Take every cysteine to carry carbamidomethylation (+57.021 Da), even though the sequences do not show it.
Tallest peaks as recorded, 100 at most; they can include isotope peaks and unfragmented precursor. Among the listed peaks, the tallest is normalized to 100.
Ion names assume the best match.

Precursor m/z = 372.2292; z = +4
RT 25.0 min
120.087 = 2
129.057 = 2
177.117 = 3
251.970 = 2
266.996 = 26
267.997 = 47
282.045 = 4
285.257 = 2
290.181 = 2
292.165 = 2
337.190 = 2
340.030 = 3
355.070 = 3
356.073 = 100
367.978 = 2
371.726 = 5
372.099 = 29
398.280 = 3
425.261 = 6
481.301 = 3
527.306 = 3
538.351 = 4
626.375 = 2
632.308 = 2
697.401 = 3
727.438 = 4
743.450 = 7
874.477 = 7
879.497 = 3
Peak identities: 292.17 (y7+++) | 367.98 (precursor-NH3++++) | 398.28 (b4) | 527.31 (y4) | 626.38 (y5) | 743.45 (precursor++) | 874.48 (y7)
ID: KVGITLFTVSHRK (0.90)
Molecular formula: C68H116N20O17
Calculated mass: 1484.8827 Da
Mass error: +3.3 ppm
Source protein: ATP-binding cassette sub-family D member 3 (Abcd3, P55096)
Location: 615-627
Species: Mus musculus
Measured neutral mass: 1484.888 Da
Residues the ladder does not order: K1-I4, T5-L6, F7-T8, S10-K13

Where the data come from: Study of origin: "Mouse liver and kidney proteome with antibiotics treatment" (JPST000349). Sample from Mus musculus. Sample conditions: material: liver. Proteins were proteolysed with trypsin. Tandem mass spectra were obtained on TripleTOF 5600.